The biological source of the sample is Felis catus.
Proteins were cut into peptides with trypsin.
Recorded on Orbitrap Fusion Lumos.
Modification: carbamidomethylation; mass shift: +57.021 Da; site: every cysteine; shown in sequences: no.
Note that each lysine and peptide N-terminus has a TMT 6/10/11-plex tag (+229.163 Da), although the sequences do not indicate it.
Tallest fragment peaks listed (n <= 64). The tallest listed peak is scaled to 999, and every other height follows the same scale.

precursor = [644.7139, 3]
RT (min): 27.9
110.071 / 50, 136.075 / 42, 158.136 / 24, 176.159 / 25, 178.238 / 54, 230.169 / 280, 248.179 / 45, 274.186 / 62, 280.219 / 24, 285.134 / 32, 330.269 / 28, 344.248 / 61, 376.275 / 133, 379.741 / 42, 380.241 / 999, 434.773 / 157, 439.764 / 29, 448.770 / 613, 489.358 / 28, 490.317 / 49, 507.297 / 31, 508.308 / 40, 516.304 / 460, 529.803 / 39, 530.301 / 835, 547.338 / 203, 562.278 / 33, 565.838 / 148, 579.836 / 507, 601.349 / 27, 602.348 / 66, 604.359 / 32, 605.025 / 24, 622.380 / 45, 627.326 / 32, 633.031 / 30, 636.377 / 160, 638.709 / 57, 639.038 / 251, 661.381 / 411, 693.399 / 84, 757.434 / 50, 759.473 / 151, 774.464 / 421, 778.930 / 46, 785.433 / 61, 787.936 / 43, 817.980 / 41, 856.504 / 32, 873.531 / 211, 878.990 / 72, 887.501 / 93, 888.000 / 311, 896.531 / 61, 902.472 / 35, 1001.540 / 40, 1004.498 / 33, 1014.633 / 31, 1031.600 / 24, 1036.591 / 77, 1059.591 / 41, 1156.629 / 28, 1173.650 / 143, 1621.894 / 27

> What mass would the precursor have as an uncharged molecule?
1931.120 Da; that is (m/z − 1.00728) times 3.

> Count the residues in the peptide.
Residue count: 11.

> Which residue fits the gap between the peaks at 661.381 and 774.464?
The gap equals 113.083 and corresponds to leucine or isoleucine (L/I), which has a residue mass of 113.084.

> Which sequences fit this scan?
1. KGDHYVLNGNK: almost certain, 99%

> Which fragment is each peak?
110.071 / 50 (immonium H), 136.075 / 42 (immonium Y), 158.136 / 24 (unassigned), 176.159 / 25 (unassigned), 178.238 / 54 (unassigned), 230.169 / 280 (intact tag), 248.179 / 45 (unassigned), 274.186 / 62 (unassigned), 280.219 / 24 (unassigned), 285.134 / 32 (unassigned), 330.269 / 28 (unassigned), 344.248 / 61 (unassigned), 376.275 / 133 (y1), 379.741 / 42 (unassigned), 380.241 / 999 (b3++), 434.773 / 157 (unassigned), 439.764 / 29 (b4-H2O++), 448.770 / 613 (b4++), 489.358 / 28 (unassigned), 490.317 / 49 (y2), 507.297 / 31 (unassigned), 508.308 / 40 (unassigned), 516.304 / 460 (unassigned), 529.803 / 39 (unassigned), 530.301 / 835 (b5++), 547.338 / 203 (y3), 562.278 / 33 (unassigned), 565.838 / 148 (unassigned), 579.836 / 507 (b6++), 601.349 / 27 (unassigned), 602.348 / 66 (unassigned), 604.359 / 32 (unassigned), 605.025 / 24 (unassigned), 622.380 / 45 (unassigned), 627.326 / 32 (unassigned), 633.031 / 30 (unassigned), 636.377 / 160 (b7++), 638.709 / 57 (precursor-H2O+++), 639.038 / 251 (precursor-NH3+++), 661.381 / 411 (y4), 693.399 / 84 (b8++), 757.434 / 50 (y5-NH3), 759.473 / 151 (b3), 774.464 / 421 (y5), 778.930 / 46 (b10++), 785.433 / 61 (unassigned), 787.936 / 43 (unassigned), 817.980 / 41 (unassigned), 856.504 / 32 (y6-NH3), 873.531 / 211 (y6), 878.990 / 72 (unassigned), 887.501 / 93 (unassigned), 888.000 / 311 (unassigned), 896.531 / 61 (b4), 902.472 / 35 (unassigned), 1001.540 / 40 (unassigned), 1004.498 / 33 (unassigned), 1014.633 / 31 (unassigned), 1031.600 / 24 (a5), 1036.591 / 77 (y7), 1059.591 / 41 (b5), 1156.629 / 28 (y8-NH3), 1173.650 / 143 (y8), 1621.894 / 27 (unassigned)

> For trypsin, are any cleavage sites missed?
The peptide has 1, after K1.